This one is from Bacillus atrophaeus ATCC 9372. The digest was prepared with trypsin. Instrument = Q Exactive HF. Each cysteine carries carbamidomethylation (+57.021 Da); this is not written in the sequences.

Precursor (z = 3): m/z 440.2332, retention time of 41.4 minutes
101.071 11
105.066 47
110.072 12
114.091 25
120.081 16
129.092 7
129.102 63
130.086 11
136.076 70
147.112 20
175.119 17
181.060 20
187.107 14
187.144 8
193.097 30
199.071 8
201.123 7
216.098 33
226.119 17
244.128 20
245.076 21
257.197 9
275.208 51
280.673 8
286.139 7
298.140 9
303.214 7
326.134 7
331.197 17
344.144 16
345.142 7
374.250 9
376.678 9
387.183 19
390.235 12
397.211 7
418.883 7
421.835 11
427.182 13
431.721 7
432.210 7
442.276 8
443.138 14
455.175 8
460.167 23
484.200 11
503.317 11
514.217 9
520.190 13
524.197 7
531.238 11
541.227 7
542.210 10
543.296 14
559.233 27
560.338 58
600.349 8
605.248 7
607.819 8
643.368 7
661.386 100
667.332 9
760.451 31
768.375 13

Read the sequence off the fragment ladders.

Neutral mass 1317.678 Da (precursor m/z 440.2332, 3+).

Here is the y series, read from the C-terminus and starting from water plus a proton (19.018):
y1 147.112: +128.094 = K
y2 275.208: +128.096 = K
y3 390.235: +115.027 = D
y4 503.317: +113.082 = L/I
y5 560.338: +57.021 = G
y6 661.386: +101.048 = T
y7 760.451: +99.065 = V
End of the y ladder to MH+: 558.23 = a gap (residues unknown)

The b ions, taken from the N-terminus, build up from a proton (1.007):
b2 216.098: +215.091 = perhaps N + T, or Q + S (order unknown)
b3 345.142: +129.044 = E
b4 460.167: +115.025 = D
b5 559.233: +99.066 = V

That gives <215.091>EDVVTGLDKK; these steps do not settle the rest. L is written for L/I.

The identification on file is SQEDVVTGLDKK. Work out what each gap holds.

215.091 = SQ (calculated 215.091)
Total: 1317.678 Da calculated, 1317.678 Da from the precursor.

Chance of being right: 0.99
Assignments: 101.07 is imm Q | 129.10 is y1-H2O | 130.09 is y1-NH3 | 147.11 is y1 | 187.11 is y3-NH3²⁺ | 199.07 is b2-NH3 | 201.12 is int. VT | 216.10 is b2 | 244.13 is int. DK | 245.08 is int. ED | 257.20 is y2-H2O | 275.21 is y2 | 280.67 is y5²⁺ | 286.14 is int. GLD | 326.13 is int. EDV-H2O | 331.20 is y6²⁺ | 344.14 is int. EDV | 345.14 is b3 | 387.18 is int. TGLD | 390.24 is y3 | 443.14 is b4-NH3 | 460.17 is b4 | 503.32 is y4 | 531.24 is a5 | 541.23 is b5-H2O | 542.21 is b5-NH3 | 543.30 is y10-H2O²⁺ | 559.23 is b5 | 560.34 is y5 | 607.82 is y11-NH3²⁺ | 643.37 is y6-H2O | 661.39 is y6 | 760.45 is y7